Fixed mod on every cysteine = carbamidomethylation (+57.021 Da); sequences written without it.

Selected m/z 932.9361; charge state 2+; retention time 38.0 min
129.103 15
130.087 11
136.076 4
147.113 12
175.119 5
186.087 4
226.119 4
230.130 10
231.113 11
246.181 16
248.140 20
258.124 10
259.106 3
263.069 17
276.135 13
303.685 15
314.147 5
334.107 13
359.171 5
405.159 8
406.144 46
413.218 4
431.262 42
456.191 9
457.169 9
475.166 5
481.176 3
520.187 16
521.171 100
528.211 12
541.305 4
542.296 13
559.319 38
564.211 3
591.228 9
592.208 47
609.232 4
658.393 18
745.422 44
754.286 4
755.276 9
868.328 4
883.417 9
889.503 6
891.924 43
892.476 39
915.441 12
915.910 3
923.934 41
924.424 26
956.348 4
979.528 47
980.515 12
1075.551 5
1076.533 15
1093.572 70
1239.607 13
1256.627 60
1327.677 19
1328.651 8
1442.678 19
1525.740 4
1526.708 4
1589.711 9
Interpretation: QFM[Oxidation]DAYNSFSVQGQVK (99%)
PTMs: oxidation on M3 | Chemical formula: C82H121N21O27S | Matched intensity: 83% | Bond coverage: 13 of 15 | Protein match: Thiol:disulfide interchange protein (C5615_01440, A0A2S8J5Q3) | Measured neutral mass: 1863.858 Da | Residues the ladder does not order: Q1-F2, G13-Q14
Ions assigned: 129.103: y1-H2O, 130.087: y1-NH3, 136.076: imm(Y), 147.113: y1, 186.087: int. QG, 246.181: y2, 248.140: a2, 258.124: b2-H2O, 259.106: b2-NH3, 263.069: int. M[Oxidation]D, 276.135: b2, 314.147: int. QGQ, 334.107: int. M[Oxidation]DA, 359.171: b3-CH4SO, 405.159: b3-H2O, 406.144: b3-NH3, 413.218: int. VQGQ, 431.262: y4, 481.176: int. FM[Oxidation]DA, 520.187: b4-H2O, 521.171: b4-NH3, 542.296: y5-NH3, 559.319: y5, 591.228: b5-H2O, 592.208: b5-NH3, 609.232: b5, 658.393: y6, 745.422: y7, 754.286: b6-H2O, 755.276: b6-NH3, 868.328: b7-H2O, 892.476: y8, 923.934: parent-H2O²⁺, 924.424: parent-NH3²⁺, 956.348: b8-NH3, 979.528: y9, 1075.551: y10-H2O, 1076.533: y10-NH3, 1093.572: y10, 1239.607: y11-NH3, 1256.627: y11, 1327.677: y12, 1442.678: y13, 1525.740: y14-CH4SO, 1589.711: y14

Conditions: Organism: Burkholderia sp. H5.7(2011). Sample conditions: strain: SRS-46; genome: SAMN08567954; material: cells; treatment: untreated (no uranium); dose: 0 µM uranium; time: 1 day; medium: 4 M medium with 0.04% yeast extract. Proteolysis was carried out with trypsin. Analysis was carried out on Q Exactive.